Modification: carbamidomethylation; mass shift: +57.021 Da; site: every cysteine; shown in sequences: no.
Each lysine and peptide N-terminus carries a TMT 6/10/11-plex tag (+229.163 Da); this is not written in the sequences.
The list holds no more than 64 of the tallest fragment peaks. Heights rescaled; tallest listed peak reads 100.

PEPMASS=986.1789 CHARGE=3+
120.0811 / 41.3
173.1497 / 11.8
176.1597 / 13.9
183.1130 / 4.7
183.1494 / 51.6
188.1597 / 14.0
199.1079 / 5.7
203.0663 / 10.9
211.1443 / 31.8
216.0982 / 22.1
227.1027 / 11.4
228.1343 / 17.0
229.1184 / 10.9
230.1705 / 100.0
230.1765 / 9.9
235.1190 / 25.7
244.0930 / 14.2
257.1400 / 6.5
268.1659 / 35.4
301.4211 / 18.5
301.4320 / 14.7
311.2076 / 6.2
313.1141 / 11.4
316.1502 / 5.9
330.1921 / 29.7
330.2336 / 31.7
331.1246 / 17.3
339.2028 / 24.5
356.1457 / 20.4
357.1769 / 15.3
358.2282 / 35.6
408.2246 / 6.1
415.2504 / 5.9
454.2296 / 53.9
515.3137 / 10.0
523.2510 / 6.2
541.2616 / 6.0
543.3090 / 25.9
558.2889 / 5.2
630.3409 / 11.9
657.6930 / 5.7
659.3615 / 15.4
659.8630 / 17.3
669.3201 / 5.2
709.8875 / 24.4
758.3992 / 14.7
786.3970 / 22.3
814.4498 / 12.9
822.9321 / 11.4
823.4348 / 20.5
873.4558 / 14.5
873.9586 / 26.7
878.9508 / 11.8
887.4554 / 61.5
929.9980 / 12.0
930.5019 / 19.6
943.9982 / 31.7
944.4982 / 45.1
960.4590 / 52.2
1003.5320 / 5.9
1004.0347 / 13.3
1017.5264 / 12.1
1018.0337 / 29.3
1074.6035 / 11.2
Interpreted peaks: 786.3970 -> y8; 358.2282 -> b1 +Q; 415.2504 -> b2 +G; 543.3090 -> b4 +GA; 630.3409 -> b5 +S; 758.3992 -> b6 +Q; 960.4590 -> b8 +SD; 659.3615 -> b9++ +K; 709.8875 -> b10++ +T; 822.9321 -> b12++ +PE; 887.4554 -> b13++ +E; 943.9982 -> b14++ +L; 1017.5264 -> b15++ +F; 228.1343 -> y2-H2O; 229.1184 -> y2-NH3; 316.1502 -> y3-NH3; 330.2336 -> a1; 515.3137 -> a4; 216.0982 -> internal GAS; 244.0930 -> internal GAD; 268.1659 -> internal PLG; 313.1141 -> internal QSD-H2O; 331.1246 -> internal QSD; 339.2028 -> internal PLGA; 356.1457 -> internal PEE; 357.1769 -> internal LGAD; 454.2296 -> internal PLGAD; 541.2616 -> internal PLGADS; 120.0811 -> imm. F; 230.1705 -> intact tag; 659.8630 -> b9++ isotope; 823.4348 -> b12++ isotope; 944.4982 -> b14++ isotope
Potential peptides:
  QGGASQSDKTPEELFHPLGADSQV (0.99)
Chemical formula: C122[13C]8H204N32[15N]2O44 | Calculated monoisotopic mass: 2955.4980 Da | Explained intensity: 65% | Backbone bonds with an ion: 13 of 23 | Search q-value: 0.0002 | Protein: Solute carrier family 2, facilitated glucose transporter member 1 (Slc2a1, P17809) | Organism: Mus musculus | Measured neutral mass: 2955.515 Da | Stretches of unproven order: G3-A4, S7-D8, P11-E12, P17-V24

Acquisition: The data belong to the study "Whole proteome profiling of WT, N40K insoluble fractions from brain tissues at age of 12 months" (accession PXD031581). Sample: Mus musculus. Proteins were subjected to digestion with trypsin. Acquired on Q Exactive HF with HCD.